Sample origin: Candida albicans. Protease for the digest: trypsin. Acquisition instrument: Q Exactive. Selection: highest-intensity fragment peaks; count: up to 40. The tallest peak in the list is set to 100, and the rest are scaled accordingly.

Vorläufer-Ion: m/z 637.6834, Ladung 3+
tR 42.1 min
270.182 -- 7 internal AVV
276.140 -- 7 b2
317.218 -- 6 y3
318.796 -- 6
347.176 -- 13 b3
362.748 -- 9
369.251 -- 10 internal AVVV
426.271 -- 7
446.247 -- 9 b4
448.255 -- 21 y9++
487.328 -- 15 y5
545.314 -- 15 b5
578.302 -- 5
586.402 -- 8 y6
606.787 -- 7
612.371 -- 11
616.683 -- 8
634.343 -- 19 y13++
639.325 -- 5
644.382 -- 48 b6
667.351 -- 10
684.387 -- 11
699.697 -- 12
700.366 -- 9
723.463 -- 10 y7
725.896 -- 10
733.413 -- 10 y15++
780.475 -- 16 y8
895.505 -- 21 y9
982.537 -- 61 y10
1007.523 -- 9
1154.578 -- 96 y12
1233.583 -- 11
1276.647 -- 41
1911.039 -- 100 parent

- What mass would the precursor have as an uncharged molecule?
  Taking the proton mass 1.00728 off the m/z and then multiplying by 3 gives 1910.028 Da.

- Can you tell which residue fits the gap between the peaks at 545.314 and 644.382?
  It works out to 99.068, which fits valine (V) (residue mass 99.068).

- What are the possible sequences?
  M[+15.9949]KAVVVIGDSN[+0.9840]GHVGLGIK
Reliability: very strong

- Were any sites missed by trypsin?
  Uncut after K2; total 1.

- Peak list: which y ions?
  y3, y5, y6, y7, y8, y9, y10, y12, y13 and y15.